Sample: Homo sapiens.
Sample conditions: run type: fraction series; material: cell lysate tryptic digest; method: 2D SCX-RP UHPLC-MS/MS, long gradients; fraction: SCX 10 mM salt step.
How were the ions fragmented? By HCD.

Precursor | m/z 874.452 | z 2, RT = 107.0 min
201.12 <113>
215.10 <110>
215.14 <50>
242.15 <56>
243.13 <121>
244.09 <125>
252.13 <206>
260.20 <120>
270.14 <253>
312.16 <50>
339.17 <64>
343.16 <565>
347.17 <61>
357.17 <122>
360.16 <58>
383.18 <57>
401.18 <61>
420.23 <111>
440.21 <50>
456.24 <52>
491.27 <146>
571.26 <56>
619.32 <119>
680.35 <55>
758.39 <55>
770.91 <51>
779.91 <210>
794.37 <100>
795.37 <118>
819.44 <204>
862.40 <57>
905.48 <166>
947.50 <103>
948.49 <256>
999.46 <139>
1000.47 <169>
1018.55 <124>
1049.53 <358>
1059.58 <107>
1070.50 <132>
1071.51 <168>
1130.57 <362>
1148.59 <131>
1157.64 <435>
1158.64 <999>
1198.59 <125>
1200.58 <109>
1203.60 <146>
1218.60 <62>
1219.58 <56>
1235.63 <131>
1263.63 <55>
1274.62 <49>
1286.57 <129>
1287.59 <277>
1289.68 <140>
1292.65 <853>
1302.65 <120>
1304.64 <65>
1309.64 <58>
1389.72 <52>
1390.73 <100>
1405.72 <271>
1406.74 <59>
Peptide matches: {"VN[+0.9840]QIGSVTESLQAC[+57.0215]KL": "weak, 50%", "VN[+0.9840]QIGSVTESIQAC[+57.0215]KL": "weak, 50%"}
These differ only by I and L, which have the same mass.
Neutral mass: 1746.889 Da
Annotated peaks for the leading candidate: 260.20 [y2 +KL], 420.23 [y3 +C[+57.0215]], 491.27 [y4 +A], 619.32 [y5 +Q], 819.44 [y7 +SL], 948.49 [y8 +E], 1049.53 [y9 +T], 1148.59 [y10 +V], 1235.63 [y11 +S], 1292.65 [y12 +G], 1405.72 [y13 +I], 215.10 [b2 +VN[+0.9840]], 343.16 [b3 +Q], 456.24 [b4 +I], 1218.60 [y11-NH3], 1274.62 [y12-H2O], 758.39 [y14-H2O^2], 999.46 [b10-NH3], 201.12 [int VT], 242.15 [int QI], 244.09 [int N[+0.9840]Q], 357.17 [int N[+0.9840]QI], 1000.47 [b10-NH3 M+1]